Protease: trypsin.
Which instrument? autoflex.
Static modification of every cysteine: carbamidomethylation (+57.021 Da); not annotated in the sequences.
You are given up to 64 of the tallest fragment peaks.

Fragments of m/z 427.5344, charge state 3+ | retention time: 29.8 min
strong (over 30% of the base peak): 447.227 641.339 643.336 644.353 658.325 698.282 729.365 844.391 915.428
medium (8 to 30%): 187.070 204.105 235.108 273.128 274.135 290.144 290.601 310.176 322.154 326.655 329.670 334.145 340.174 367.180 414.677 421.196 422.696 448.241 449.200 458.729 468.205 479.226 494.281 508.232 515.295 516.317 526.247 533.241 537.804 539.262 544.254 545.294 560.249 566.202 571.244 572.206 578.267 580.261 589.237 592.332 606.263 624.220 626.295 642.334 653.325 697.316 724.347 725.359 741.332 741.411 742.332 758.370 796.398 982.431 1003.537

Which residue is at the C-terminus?
Lysine, written K.

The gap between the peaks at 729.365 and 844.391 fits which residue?
That is a gap of 115.026, so it matches aspartate (D) (residue mass 115.027).

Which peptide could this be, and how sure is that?
- FAFADAPNHYK - confident

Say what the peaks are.
310.176 (y2), 329.670 (y5 2+), 422.696 (y7 2+), 447.227 (y3), 544.254 (y4-NH3), 658.325 (y5), 729.365 (y6), 844.391 (y7), 915.428 (y8)

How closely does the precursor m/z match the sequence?
Theoretical m/z 427.5401; mass error -13.4 ppm.

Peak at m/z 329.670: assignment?
The annotation at m/z 329.670 is y5 2+, which stands for the last 5 residues (PNHYK), charge 2+.

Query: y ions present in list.
y2, y3, y5, y6, y7 and y8.

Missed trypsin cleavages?
It has none.